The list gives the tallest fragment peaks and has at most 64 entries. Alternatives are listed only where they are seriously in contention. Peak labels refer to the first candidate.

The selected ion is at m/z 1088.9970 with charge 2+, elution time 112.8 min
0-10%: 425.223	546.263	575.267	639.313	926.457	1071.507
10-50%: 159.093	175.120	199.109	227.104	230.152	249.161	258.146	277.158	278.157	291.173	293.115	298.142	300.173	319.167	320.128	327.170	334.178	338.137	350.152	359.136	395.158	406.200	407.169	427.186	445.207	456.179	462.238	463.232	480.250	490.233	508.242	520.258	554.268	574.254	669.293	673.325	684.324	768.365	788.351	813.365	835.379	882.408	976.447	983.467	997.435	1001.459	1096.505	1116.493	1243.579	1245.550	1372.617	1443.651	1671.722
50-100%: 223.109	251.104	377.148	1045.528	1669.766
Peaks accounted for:
278.157 → y2 +MK
425.223 → y3 +F
554.268 → y4 +E
669.293 → y5 +D
768.365 → y6 +V
882.408 → y7 +N
997.435 → y8 +D
1096.505 → y9 +V
1243.579 → y10 +F
1372.617 → y11 +E
1443.651 → y12 +A
1669.766 → y14 +PE
835.379 → y14^2+
251.104 → b2 +SY
338.137 → b3 +S
395.158 → b4 +G
508.242 → b5 +I
320.128 → b3-18
377.148 → b4-18
490.233 → b5-18
223.109 → a2
480.250 → a5
199.109 → internal PE-28
227.104 → internal PE
258.146 → internal SGI
298.142 → internal PEA
427.186 → internal PEAE
574.254 → internal PEAEF
673.325 → internal PEAEFV
Proposed peptide: SYSGIPEAEFVDNVDEFMK - very strong
PTMs: none; Formula: C97H141N21O34S; Mass error: +5.7 ppm; Intensity explained: 60%; Backbone bonds with an ion: 15 of 18; Protein's organism: Bombyx mori; Measured neutral mass: 2175.979 Da; Stretches of unproven order: S1-Y2, P6-E7, M18-K19

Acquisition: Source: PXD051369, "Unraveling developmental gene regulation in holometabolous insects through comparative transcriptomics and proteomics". The sample analysed here came from Bombyx mori. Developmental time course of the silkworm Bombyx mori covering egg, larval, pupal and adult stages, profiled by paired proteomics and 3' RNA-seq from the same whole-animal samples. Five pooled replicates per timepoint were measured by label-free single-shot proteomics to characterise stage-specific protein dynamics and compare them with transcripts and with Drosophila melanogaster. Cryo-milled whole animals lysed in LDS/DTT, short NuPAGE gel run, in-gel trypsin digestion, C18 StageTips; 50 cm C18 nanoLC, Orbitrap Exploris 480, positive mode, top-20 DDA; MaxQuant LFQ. Sample conditions: material: whole animal; time: egg, freshly laid (white); stage: egg. Digest: trypsin. MS instrument: Orbitrap Exploris 480 | fragmentation: HCD.